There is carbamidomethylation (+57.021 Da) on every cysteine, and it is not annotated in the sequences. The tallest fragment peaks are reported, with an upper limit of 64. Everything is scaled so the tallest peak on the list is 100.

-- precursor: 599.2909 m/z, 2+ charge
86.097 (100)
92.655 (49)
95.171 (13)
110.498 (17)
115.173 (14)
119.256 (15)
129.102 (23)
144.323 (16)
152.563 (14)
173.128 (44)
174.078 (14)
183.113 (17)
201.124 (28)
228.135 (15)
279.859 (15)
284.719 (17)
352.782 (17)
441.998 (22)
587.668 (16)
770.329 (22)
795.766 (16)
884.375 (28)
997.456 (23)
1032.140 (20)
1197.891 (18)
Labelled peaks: 770.329 y(6), 884.375 y(7) +N, 997.456 y(8) +I, 201.124 b(2) +SL, 183.113 b(2)-H2O, 173.128 a(2), 228.135 IN internal, 86.097 imm(L/I)
Likeliest peptide: SLINSEDYTR
Confidence: 90%
Monoisotopic mass: 1196.5673 Da; Precursor error: -0.1 ppm; Cleavages seen: 3 of 9; Organism: Sparus aurata; Neutral mass: 1196.567 Da; Residues the ladder does not order: S1-L2, S5-R10

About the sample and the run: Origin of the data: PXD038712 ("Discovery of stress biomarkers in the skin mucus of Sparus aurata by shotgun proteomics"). Sample species: Sparus aurata. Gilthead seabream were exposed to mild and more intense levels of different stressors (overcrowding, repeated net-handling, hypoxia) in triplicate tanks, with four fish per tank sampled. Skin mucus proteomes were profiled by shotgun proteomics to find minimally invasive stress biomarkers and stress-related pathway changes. The sample: material: skin mucus; treatment: hypoxia. The proteins underwent trypsin digestion. Which instrument? Q Exactive.